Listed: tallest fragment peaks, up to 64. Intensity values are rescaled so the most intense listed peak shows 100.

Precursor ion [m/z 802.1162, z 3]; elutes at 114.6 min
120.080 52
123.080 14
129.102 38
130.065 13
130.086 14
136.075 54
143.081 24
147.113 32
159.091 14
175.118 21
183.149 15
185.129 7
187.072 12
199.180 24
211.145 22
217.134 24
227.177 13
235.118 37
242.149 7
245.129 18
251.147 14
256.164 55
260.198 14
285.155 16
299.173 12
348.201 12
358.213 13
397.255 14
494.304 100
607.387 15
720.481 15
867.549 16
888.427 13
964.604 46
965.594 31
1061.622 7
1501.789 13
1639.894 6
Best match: AALLNAVLHSAYSEPFLLPHLK 99%
Modifications: none | Theoretical neutral mass: 2403.3315 Da | Mass error: -1.9 ppm | Matched intensity: 83% | Backbone bonds with an ion: 12 of 21 | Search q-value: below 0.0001 | From protein: Nucleolar protein 11 (Nol11, A0ABK0LBS1) | Position in protein: 588-609 | Species: Rattus norvegicus | Observed mass: 2403.327 Da | Stretches of unproven order: L4-H9, S10-A11, Y12-E14
Fragment ions: 120.080 -> immonium F, 129.102 -> y1-H2O, 130.086 -> y1-NH3, 136.075 -> immonium Y, 143.081 -> b2, 147.113 -> y1, 183.149 -> int. LP-CO, 185.129 -> int. AL, 199.180 -> int. LL-CO, 211.145 -> int. LP, 217.134 -> int. PF-CO, 227.177 -> int. LL, 235.118 -> int. PH, 245.129 -> int. PF, 256.164 -> b3, 260.198 -> y2, 285.155 -> int. NAV, 299.173 -> int. LNA, 348.201 -> int. LPH, 358.213 -> int. PFL, 397.255 -> y3, 494.304 -> y4, 607.387 -> y5, 720.481 -> y6, 867.549 -> y7, 964.604 -> y8, 1061.622 -> b11, 1501.789 -> y13

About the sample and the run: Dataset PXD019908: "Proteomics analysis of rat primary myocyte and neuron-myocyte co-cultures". Taxon: Rattus norvegicus. enzyme=trypsin. The instrument used was Q Exactive.